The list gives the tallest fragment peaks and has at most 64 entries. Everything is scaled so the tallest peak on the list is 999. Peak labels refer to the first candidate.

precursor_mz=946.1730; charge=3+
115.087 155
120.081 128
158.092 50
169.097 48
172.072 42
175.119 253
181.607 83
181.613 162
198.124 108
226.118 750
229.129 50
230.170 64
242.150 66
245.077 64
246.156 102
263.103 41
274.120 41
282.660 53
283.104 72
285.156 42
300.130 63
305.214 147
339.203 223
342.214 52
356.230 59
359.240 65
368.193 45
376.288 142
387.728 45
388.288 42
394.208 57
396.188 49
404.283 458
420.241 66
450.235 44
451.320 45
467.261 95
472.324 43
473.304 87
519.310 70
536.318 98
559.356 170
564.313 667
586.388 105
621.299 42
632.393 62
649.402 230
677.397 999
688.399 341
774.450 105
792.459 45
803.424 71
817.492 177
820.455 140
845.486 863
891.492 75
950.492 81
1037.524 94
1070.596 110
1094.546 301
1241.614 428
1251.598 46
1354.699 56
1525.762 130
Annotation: y1 = 175.119; y2 = 246.156; y3 = 359.240; y4 = 472.324; y5 = 559.356; y6 = 688.399; y7 = 803.424; y8 = 950.492; y9 = 1037.524; y10 = 1094.546; y11 = 1241.614; y12 = 1354.699; y14 = 1525.762; b1 = 404.283; b2 = 564.313; b3 = 677.397; b4 = 774.450; b5 = 845.486; b7 = 1070.596; y1-NH3 = 158.092; y2-NH3 = 229.129; y3-NH3 = 342.214; a1 = 376.288; a2 = 536.318; a3 = 649.402; a5 = 817.492; int. PA = 169.097; int. GN = 172.072; int. PQ-CO = 198.124; int. PQ = 226.118; int. QL = 242.150; int. DE = 245.077; int. FD = 263.103; int. C[Carbamidomethyl]L = 274.120; int. GNI = 285.156; int. QGN = 300.130; int. PQL = 339.203; int. PAPQ = 394.208; int. PQLQ = 467.261; imm(F) = 120.081; tag ion = 305.214
Proposed peptide: [TMTpro]-VC[Carbamidomethyl]LPAPQLQGNIFGSFDESLLAR (high, 99%)
Formula: C121[13C]7H203N31[15N]2O37S
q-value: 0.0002
Source protein: POU domain, class 4, transcription factor 3 (POU4F3, Q15319)
Order not shown by the fragments: P6-Q7, L8-Q9, G10-N11

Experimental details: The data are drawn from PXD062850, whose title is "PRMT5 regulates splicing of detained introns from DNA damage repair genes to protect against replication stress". Organism of origin: Homo sapiens. The protease here was trypsin. Spectra were acquired by HCD fragmentation; the instrument was Orbitrap Eclipse.